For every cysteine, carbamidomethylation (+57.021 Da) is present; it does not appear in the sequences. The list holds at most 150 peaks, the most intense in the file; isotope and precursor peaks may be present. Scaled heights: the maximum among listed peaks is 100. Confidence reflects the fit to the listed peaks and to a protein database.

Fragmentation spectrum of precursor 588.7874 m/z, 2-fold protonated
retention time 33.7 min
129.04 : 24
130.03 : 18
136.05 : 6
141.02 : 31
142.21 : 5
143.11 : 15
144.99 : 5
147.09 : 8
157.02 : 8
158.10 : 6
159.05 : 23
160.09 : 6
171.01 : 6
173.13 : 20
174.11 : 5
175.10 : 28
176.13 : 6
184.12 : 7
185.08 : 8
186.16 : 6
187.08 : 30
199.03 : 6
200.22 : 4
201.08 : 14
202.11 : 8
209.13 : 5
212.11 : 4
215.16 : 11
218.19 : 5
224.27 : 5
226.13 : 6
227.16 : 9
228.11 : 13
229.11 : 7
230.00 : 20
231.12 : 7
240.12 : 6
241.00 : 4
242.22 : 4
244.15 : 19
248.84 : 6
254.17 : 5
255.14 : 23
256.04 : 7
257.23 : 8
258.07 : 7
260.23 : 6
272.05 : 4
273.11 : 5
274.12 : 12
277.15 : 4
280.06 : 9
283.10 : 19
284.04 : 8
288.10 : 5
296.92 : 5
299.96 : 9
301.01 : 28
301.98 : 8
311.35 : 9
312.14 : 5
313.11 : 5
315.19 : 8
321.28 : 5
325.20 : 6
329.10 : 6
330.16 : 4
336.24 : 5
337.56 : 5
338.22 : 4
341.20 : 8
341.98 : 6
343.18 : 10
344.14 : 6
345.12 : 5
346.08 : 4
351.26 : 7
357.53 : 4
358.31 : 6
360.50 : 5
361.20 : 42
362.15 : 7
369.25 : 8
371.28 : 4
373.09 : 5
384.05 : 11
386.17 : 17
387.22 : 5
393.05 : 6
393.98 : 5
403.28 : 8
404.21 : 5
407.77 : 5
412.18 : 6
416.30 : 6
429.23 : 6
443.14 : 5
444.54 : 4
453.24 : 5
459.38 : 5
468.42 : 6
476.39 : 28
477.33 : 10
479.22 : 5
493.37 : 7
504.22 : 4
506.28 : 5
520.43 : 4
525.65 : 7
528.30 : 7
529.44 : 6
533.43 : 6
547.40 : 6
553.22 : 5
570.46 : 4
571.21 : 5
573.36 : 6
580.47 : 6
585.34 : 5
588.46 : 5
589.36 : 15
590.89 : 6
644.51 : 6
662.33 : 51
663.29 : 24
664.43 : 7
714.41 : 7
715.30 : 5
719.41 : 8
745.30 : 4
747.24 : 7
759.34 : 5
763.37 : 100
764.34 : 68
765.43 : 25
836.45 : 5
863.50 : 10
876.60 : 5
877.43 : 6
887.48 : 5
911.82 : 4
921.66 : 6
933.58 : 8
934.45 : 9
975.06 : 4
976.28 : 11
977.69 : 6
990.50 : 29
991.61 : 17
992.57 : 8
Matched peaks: 175.10 (y1 +R), 274.12 (y2 +V), 361.20 (y3 +S), 476.39 (y4 +N[+0.9840]), 662.33 (y5 +W), 763.37 (y6 +T), 933.58 (y8 +GI), 990.50 (y9 +G), 187.08 (b2 +AN[+0.9840]), 244.15 (b3 +G), 301.01 (b4 +G), 343.18 (y3-H2O), 226.13 (b3-H2O), 227.16 (b3-NH3), 283.10 (b4-H2O), 273.11 (a4), 386.17 (a5), 362.15 (y3+i), 477.33 (y4+i), 663.29 (y5+i), 991.61 (y9+i)
Best candidate: AN[+0.9840]GGITWN[+0.9840]SVR - secure
Modifications: deamidation on N2 and deamidation on N8
Precursor error: +2.7 ppm
Bonds covered: 9 of 10
Precursor neutral mass: 1175.560 Da
Order taken from the database: A1-N2

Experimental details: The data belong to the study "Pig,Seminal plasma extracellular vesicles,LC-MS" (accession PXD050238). Species sampled: Sus scrofa domesticus. Sample conditions: strain: Yorkshire; material: seminal plasma extracellular vesicles; extract: ultracentrifugation-isolated vesicles, urea lysis, FASP trypsin digest. Proteins were digested with trypsin. Which instrument and fragmentation? Orbitrap Fusion and HCD. Expect fragment mass errors of up to 0.5 m/z.